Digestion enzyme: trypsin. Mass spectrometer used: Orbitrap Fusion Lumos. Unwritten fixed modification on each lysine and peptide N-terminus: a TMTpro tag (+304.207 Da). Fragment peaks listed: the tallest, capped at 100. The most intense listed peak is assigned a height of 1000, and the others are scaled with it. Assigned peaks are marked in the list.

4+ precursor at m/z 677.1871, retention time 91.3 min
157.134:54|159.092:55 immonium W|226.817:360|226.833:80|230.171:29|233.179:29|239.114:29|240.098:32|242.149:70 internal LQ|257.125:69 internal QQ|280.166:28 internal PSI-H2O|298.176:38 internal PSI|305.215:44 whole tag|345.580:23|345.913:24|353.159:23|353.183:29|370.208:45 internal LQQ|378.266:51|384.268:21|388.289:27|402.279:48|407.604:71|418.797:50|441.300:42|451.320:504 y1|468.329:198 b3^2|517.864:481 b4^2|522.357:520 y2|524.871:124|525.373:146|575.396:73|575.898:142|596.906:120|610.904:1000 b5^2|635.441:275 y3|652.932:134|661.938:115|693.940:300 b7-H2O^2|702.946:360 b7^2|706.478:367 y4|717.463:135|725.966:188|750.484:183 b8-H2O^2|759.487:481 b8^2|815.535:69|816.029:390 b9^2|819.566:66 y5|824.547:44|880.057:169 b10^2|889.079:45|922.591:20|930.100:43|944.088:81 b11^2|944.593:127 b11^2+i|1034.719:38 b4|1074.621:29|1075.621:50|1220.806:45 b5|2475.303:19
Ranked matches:
1. VVKVWPSILQQIAIAK (secure)
Chemical formula: C110[13C]21H220N24[15N]6O29
Theoretical neutral mass: 2704.7189 Da
Explained intensity: 70%
Bonds covered: 12 of 15
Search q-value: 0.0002
Measured neutral mass: 2704.719 Da